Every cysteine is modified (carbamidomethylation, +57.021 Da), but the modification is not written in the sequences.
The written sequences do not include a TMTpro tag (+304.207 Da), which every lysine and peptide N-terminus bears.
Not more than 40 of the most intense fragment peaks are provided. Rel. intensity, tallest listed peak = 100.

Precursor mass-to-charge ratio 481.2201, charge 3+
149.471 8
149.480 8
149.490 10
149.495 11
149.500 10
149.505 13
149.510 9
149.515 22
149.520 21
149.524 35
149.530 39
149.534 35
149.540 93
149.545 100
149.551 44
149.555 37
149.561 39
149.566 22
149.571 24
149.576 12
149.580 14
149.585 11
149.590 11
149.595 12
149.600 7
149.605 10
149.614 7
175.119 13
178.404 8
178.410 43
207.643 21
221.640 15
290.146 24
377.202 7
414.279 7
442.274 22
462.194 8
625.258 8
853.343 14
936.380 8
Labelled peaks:
ion	m/z
y1	175.119
y2	290.146
y4	462.194
y5	625.258
y8	853.343
b1	442.274
b1++	221.640
y9-CH4SO	936.380
a1	414.279
Assignment: HM(+15.99)GGNYGDDR
Probability correct: 0.85
Modifications: oxidation on M2 | Precursor error: +0.6 ppm | Bond coverage: 6 of 9 | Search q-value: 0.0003 | From protein: RNA-binding protein FUS (FUS, P35637) | Organism: Homo sapiens | Peptide ends: one end was not made by the enzyme | Residues whose order the peaks leave open: G3-N5, G7-D8

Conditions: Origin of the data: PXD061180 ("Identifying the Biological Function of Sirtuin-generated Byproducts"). The sample originates from Homo sapiens. Experimental condition: strain: HCT116; material: cell lysate; extract: soluble fraction after 48-58 °C heat gradient; multiplexed treatments: water control, O-acetyl-ADP-ribose, ADP-ribose, nicotinamide, NAD, AMP (1 mM each). The protein sample was treated with trypsin for digestion. Setup: Orbitrap Fusion Lumos, HCD.